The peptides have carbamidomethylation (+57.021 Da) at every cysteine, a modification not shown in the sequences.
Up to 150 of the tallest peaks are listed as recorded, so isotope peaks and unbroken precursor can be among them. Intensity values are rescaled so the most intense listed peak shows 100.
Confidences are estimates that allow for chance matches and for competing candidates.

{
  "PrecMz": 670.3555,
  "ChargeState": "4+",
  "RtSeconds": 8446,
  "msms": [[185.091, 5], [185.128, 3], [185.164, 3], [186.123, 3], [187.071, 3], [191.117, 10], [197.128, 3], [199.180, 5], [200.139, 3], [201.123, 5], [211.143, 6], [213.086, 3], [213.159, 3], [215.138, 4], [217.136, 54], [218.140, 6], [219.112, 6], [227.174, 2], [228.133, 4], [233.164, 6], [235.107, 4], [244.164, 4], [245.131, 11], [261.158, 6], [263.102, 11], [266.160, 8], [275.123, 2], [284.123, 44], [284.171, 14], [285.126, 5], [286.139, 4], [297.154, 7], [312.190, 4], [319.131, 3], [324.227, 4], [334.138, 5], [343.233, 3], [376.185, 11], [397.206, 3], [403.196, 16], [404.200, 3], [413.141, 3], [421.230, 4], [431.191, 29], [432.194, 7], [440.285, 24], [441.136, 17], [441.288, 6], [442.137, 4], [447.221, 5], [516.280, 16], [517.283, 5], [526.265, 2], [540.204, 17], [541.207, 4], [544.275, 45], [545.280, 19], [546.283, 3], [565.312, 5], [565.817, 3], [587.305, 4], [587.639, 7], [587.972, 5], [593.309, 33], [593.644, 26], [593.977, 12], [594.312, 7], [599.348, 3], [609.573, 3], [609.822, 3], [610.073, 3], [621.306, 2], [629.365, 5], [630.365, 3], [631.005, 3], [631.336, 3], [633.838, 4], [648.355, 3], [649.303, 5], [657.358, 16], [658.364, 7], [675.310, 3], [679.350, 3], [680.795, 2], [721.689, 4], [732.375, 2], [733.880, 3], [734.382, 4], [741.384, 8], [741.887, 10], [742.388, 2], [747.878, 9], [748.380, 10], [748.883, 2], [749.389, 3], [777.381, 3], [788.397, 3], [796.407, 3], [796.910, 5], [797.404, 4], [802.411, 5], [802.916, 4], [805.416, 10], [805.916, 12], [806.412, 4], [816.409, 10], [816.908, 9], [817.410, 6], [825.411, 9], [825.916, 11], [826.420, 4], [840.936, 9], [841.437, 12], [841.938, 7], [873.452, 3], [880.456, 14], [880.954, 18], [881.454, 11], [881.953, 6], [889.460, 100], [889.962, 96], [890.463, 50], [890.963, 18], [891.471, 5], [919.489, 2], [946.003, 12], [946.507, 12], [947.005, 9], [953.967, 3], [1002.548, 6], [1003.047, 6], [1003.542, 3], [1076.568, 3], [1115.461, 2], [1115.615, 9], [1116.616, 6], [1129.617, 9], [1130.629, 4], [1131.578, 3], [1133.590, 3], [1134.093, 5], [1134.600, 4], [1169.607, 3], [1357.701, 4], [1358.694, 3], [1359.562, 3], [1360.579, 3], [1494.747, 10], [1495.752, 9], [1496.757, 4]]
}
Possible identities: {"MIPADFLIPAQSQHPIRDNLHHK": "99%"}
Modified residues: none; Formula: C120H188N36O32S; Share of listed intensity explained: 67%; Backbone bonds with an ion: 14 of 22; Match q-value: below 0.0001; Protein match: Glucose-6-phosphate isomerase (GPI, A0A671TJT3); Position in protein: 413-435
Peak labels:
889.460 → y15²⁺
889.962 → y15²⁺+i
217.136 → a2
890.463 → y15²⁺+2i
544.275 → PADFL internal
284.123 → PAD internal
593.309 → y15³⁺
431.191 → PADF internal
593.644 → y15³⁺+i
545.280 → PADFL internal+i
890.963 → y15²⁺+3i
880.954 → y15-NH3²⁺
657.358 → PADFLI internal
880.456 → b16²⁺
284.171 → y2
946.507 → y16²⁺+i
946.003 → y16²⁺
593.977 → y15³⁺+2i
841.437 → y14²⁺+i
805.916 → y13²⁺+i
245.131 → b2
376.185 → DFL internal
881.454 → y15-NH3²⁺+i
741.887 → y12²⁺+i
805.416 → y13²⁺
947.005 → y16²⁺+2i
840.936 → y14²⁺
1129.617 → y9
741.384 → y12²⁺
266.160 → y2-H2O
432.194 → PADF internal+i
297.154 → PAQ internal
841.938 → y14²⁺+2i
594.312 → y15³⁺+3i
658.364 → PADFLI internal+i
218.140 → a2+i
881.953 → y15-NH3²⁺+2i
1003.047 → y17²⁺+i
1002.548 → y17²⁺
796.910 → y13-NH3²⁺
565.312 → y9²⁺
1134.093 → y19²⁺+i
285.126 → PAD internal+i
649.303 → PAQSQH internal
334.138 → ADF internal
447.221 → ADFL internal
1134.600 → y19²⁺+2i
421.230 → y3
1130.629 → y9+i
806.412 → y13²⁺+2i
324.227 → LIP internal
797.404 → y13-NH3²⁺+i
633.838 → y10²⁺
796.407 → y13-H2O²⁺
631.336 → y16³⁺+i
546.283 → PADFL internal+2i
788.397 → b7
675.310 → b6
565.817 → y9²⁺+i
397.206 → IPAD internal
1133.590 → y19²⁺
648.355 → y5
1003.542 → y17²⁺+2i
631.005 → y16³⁺
732.375 → y12-H2O²⁺
742.388 → y12²⁺+2i
919.489 → y7

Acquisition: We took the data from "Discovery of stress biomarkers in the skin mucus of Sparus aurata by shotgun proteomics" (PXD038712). Species sampled: Sparus aurata. The sample: material: skin mucus; treatment: hypoxia. Cleaved with trypsin. Spectrometer: Q Exactive.